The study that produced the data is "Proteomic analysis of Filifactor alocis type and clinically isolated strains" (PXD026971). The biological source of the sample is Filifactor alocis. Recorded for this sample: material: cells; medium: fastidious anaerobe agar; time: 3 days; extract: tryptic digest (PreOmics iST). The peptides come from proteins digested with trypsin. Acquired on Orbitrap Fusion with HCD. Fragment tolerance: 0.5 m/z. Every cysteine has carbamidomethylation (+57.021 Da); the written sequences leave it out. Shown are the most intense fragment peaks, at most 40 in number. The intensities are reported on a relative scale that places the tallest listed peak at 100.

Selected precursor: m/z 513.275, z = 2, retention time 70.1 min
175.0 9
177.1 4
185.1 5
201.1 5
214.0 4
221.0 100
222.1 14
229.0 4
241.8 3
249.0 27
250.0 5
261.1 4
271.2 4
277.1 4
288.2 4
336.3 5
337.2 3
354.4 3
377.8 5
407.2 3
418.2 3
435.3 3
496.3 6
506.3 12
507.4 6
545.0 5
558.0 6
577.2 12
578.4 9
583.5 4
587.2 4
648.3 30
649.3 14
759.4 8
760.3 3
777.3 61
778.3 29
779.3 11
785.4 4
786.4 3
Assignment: TFEAAAFLR
Probability: 0.99
Could also be: none close
Molecular formula: C48H72N12O13
Share of listed intensity explained: 69%
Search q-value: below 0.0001
Species: Filifactor alocis
Neutral mass: 1024.535 Da
Stretches of unproven order: T1-F2
Labelled peaks:
175.0  y1
288.2  y2
435.3  y3
506.3  y4
577.2  y5
648.3  y6
777.3  y7
249.0  b2
418.2  y3-NH3
759.4  y7-H2O
221.0  a2
649.3  y6 isotope
778.3  y7 isotope